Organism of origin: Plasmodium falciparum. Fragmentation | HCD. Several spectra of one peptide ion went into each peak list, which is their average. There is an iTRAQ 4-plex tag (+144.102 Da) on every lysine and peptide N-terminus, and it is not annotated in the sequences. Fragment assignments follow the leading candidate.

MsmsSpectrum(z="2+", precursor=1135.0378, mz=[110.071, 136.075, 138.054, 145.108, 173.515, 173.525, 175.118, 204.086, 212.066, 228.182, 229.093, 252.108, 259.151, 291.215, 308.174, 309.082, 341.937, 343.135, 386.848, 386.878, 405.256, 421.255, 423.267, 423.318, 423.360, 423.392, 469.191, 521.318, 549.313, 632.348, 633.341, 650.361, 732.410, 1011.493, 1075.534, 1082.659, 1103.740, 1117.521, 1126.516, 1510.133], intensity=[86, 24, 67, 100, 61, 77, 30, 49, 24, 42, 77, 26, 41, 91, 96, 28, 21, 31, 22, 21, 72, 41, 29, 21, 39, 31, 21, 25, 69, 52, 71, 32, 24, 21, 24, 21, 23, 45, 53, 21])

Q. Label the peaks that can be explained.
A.
y1: 291.22
y2: 405.26
y4: 633.34
y5: 732.41
b1: 308.17
b2: 421.26
b3: 549.31
b4: 650.36
b4-H2O: 632.35
a3: 521.32
parent-NH3++: 1126.52
internal NNN: 343.14
imm. Y: 136.08
whole tag: 145.11

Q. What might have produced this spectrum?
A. YIQTSNNNDNNDVNNNK
Estimated probability: 0.99

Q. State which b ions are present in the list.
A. b1, b2, b3 and b4.

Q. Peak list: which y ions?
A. y1, y2, y4 and y5.

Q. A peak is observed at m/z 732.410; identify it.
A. At m/z 732.410 the ion is y5, which denotes the last 5 residues (VNNNK), charge 1+.